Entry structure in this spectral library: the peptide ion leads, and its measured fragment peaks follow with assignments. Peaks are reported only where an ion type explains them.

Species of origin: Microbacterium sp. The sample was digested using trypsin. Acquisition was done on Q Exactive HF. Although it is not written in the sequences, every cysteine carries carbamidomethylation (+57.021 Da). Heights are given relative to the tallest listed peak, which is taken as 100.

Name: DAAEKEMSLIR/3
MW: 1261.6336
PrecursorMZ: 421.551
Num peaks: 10
159.08 100 a2
175.12 51 y1
187.07 33 b2
249.12 13 b5-H2O 2+
288.20 15 y2
401.29 13 y3
488.32 32 y4
619.36 12 y5
748.40 51 y6
876.51 10 y7
Match probability: 99%